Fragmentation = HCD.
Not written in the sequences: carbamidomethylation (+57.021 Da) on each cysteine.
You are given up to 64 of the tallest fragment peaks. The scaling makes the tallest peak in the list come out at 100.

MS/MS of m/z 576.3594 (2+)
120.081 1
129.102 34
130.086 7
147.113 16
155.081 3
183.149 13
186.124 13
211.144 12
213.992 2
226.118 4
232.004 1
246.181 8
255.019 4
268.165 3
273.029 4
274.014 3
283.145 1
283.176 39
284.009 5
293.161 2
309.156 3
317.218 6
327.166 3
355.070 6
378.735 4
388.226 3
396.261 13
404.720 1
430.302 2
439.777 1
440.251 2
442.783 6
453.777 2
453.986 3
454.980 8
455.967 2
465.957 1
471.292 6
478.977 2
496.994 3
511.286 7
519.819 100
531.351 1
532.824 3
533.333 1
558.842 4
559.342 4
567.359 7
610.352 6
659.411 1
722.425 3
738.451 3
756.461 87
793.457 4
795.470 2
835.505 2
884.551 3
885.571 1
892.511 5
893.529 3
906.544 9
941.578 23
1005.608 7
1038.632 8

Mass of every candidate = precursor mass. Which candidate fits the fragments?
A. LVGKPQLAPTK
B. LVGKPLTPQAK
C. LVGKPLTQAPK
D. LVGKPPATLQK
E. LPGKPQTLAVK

Which one? E, LPGKPQTLAVK. Compare the matched b and y ions: 4 for A, 4 for B, 4 for C, 4 for D and 22 for E.

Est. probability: 99%
Identified fragments: y1-H2O+ = 129.102; y1-NH3+ = 130.086; y1+ = 147.113; internal PG = 155.081; a2+ = 183.149; internal GK = 186.124; b2+ = 211.144; internal PQ = 226.118; y2+ = 246.181; b3+ = 268.165; internal PGK = 283.176; internal PQT-H2O = 309.156; y3+ = 317.218; internal PQT = 327.166; y7++ = 378.735; b4+ = 396.261; y4+ = 430.302; internal PQTL = 440.251; y8++ = 442.783; b9++ = 453.777; y9++ = 471.292; internal PQTLA = 511.286; y10++ = 519.819; y5+ = 531.351; p-H2O++ = 567.359; internal PQTLAV = 610.352; y6+ = 659.411; b7+ = 722.425; y7-H2O+ = 738.451; y7+ = 756.461; b8+ = 835.505; y8+ = 884.551; b9+ = 906.544; y9+ = 941.578; b10+ = 1005.608; y10+ = 1038.632